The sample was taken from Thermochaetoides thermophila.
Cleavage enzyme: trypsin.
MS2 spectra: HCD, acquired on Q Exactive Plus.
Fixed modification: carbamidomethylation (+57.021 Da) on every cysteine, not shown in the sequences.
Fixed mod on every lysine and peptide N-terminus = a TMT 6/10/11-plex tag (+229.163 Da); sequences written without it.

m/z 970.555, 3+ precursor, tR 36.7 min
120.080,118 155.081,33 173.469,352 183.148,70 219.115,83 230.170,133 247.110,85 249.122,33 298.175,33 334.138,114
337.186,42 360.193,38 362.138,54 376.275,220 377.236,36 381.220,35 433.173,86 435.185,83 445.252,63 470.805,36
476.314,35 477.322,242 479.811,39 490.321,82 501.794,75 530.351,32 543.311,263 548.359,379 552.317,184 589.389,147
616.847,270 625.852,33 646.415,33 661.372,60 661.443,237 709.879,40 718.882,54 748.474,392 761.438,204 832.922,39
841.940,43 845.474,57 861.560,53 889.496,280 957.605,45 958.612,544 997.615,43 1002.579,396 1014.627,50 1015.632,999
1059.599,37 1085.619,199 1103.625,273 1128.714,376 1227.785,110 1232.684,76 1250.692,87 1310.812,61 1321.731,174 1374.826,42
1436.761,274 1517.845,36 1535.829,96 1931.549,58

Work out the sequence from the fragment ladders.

The precursor is at m/z 970.555, its charge is 3+, and its neutral mass is 2908.643 Da.

Take water plus a proton (19.018) as the start and read the y series from the C-terminus:
y1 376.275: +357.257 = K(+229.16)
y2 477.322: +101.047 = T
y3 548.359: +71.037 = A
y4 661.443: +113.084 = L/I
y5 748.474: +87.031 = S
y6 861.560: +113.086 = L/I
y7 958.612: +97.052 = P
y8 1015.632: +57.020 = G
y9 1128.714: +113.082 = L/I
y10 1227.785: +99.071 = V
y11 1374.826: +147.041 = M(+15.99)
Difference between MH+ and the last y ion: 1534.82 = residues left unassigned

Take a proton (1.007) as the start and read the b series from the N-terminus:
b1 377.236: +376.229 = F with the terminal +229.16
b2 490.321: +113.085 = L/I
b3 589.389: +99.068 = V
b4 646.415: +57.026 = G
b5 761.438: +115.023 = D
b6 889.496: +128.058 = Q
b7 1002.579: +113.083 = L/I
b8 1103.625: +101.046 = T
b9 1250.692: +147.067 = F
b10 1321.731: +71.039 = A
b11 1436.761: +115.030 = D
b12 1535.829: +99.068 = V

matched_peptide = FLVGDQLTFADVM[Oxidation]VLGPLSLATK; calculated_mass = 2908.639 Da. These steps cannot tell L from I.

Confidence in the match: secure
Ion assignments: {"imm F": 120.080, "int GP": 155.081, "int VM[Oxidation]-CO": 219.115, "tag ion": 230.170, "int VM[Oxidation]": 247.110, "int TF": 249.122, "int PLS": 298.175, "int FAD": 334.138, "int M[Oxidation]VL": 360.193, "int DVM[Oxidation]": 362.138, "y_1": 376.275, "b_1": 377.236, "int ADVM[Oxidation]": 433.173, "int TFAD": 435.185, "y_7-H2O 2+": 470.805, "y_2": 477.322, "y_7 2+": 479.811, "b_2": 490.321, "y_3-H2O": 530.351, "y_3": 548.359, "b_3": 589.389, "b_4": 646.415, "y_4": 661.443, "y_5": 748.474, "b_5": 761.438, "y_6": 861.560, "b_6": 889.496, "y_7": 958.612, "y_8-H2O": 997.615, "b_7": 1002.579, "y_8": 1015.632, "b_8-H2O": 1085.619, "b_8": 1103.625, "y_9": 1128.714, "y_10": 1227.785, "b_9-H2O": 1232.684, "b_9": 1250.692, "b_10": 1321.731, "y_11": 1374.826, "b_11": 1436.761, "b_12": 1535.829}